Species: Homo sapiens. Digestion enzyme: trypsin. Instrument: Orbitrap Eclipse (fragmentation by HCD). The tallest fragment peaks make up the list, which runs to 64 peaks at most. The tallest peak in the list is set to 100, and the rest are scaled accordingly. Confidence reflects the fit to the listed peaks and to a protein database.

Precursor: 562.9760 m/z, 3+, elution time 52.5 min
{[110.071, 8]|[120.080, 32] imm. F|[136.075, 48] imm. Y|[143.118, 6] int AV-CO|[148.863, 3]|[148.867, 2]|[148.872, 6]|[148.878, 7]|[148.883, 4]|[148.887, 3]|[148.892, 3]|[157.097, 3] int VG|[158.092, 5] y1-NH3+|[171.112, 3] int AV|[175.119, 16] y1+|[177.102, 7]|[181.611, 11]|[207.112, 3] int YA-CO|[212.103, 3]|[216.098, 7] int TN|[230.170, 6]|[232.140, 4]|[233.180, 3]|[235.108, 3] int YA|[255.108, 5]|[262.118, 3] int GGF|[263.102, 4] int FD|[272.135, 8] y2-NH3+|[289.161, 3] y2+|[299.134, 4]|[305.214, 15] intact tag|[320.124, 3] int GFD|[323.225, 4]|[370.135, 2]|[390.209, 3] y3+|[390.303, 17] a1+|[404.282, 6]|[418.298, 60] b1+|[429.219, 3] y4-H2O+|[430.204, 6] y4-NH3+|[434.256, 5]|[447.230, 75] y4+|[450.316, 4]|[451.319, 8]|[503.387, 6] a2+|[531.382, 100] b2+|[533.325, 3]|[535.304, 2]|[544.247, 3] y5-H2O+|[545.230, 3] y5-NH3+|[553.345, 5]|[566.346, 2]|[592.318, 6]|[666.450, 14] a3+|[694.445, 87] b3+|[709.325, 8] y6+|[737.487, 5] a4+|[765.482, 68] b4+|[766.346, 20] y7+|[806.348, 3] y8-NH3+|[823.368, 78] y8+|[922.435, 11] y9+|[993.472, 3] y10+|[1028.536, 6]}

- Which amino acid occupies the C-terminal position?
  Arginine (R)

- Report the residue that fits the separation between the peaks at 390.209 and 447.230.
  Delta = 57.021; match: glycine (G) (residue mass 57.021).

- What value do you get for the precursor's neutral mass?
  1685.906 Da. Working: subtract the proton mass 1.00728 from the m/z, then multiply by 3.

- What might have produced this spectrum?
  [TMTpro]-LLYAVGGFDGTNR
Reliability: confident

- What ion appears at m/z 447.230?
  The peak at m/z 447.230 is y4+: the last 4 residues (GTNR), charge 1+.

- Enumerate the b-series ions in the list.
  b1, b2, b3 and b4.